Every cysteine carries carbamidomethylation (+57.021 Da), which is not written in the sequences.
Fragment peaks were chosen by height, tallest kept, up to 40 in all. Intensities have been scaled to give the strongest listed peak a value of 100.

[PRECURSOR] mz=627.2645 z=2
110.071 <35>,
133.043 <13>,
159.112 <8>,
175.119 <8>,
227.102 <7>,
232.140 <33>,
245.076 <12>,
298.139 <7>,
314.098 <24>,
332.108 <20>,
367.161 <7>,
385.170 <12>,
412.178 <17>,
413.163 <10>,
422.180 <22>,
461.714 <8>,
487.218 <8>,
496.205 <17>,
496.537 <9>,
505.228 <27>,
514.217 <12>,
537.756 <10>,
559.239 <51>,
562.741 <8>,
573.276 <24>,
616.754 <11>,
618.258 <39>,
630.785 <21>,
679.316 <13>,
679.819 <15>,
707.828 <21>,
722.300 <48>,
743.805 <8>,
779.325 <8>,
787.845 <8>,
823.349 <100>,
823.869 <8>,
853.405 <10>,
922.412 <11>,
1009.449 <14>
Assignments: 175.119 (y1 +R); 422.180 (y3 +CS); 559.239 (y4 +H); 722.300 (y5 +Y); 823.349 (y6 +T); 412.178 (y6(2+)); 922.412 (y7 +V); 461.714 (y7(2+)); 1009.449 (y8 +S); 505.228 (y8(2+)); 562.741 (y9(2+) +D); 245.076 (b2 +ED); 332.108 (b3 +S); 314.098 (b3-H2O); 413.163 (b4-H2O); 514.217 (b5-H2O); 618.258 (precursor-H2O(2+)); 110.071 (Imm-H); 133.043 (Imm-C(cam))
Likeliest peptide: EDSVTYHCSR
P(correct): 0.99
Runners-up: n/a
Calculated mass: 1252.5143 Da | Share of listed intensity explained: 64% | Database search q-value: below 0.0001 | Protein: Complement factor B (CFB, P00751) | Species: Homo sapiens | Observed mass: 1252.514 Da | Order taken from the database: C8-S9

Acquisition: Taxon: Homo sapiens. Protease: trypsin. Peptides were fragmented with HCD and the spectra were recorded on Orbitrap Exploris 480.